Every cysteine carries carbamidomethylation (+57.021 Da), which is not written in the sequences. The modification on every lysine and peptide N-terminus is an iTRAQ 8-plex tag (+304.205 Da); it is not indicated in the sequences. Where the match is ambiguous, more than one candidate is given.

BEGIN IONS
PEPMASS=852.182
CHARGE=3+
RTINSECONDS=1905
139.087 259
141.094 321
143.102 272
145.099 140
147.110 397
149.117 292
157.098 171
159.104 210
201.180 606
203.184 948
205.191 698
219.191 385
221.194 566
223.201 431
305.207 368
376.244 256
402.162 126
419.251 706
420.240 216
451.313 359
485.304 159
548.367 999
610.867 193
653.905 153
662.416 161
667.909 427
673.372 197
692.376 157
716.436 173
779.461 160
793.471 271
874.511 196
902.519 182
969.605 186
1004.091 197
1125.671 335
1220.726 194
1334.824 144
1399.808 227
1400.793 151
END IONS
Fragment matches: 376.244 b1, 451.313 y1, 485.304 y6²⁺, 548.367 y2, 610.867 y9²⁺, 662.416 y3, 667.909 b6²⁺, 692.376 b3, 716.436 b7²⁺, 793.471 b9²⁺, 902.519 b5, 969.605 y6, 1004.091 b13²⁺, 1220.726 y9, 1334.824 b6
Peptide call: ACRPIKPPGPPINPK
P(correct): 0.99
Runners-up: none in contention
Molecular formula: C95[13C]21H196N31[15N]3O27S | Bonds covered: 9 of 14 | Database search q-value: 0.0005

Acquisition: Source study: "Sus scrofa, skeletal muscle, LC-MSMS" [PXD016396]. Source organism: Sus scrofa domesticus. Experimental condition: run type: fraction series; strain: Duroc x Landrace x Large White crossbred; material: longissimus dorsi skeletal muscle; multiplexed diets: control (1.31% lysine), lysine deficiency (0.83% lysine), lysine rescue, pooled reference; fraction: 10. Digestion: trypsin. MS/MS on Orbitrap Fusion, fragmentation by HCD.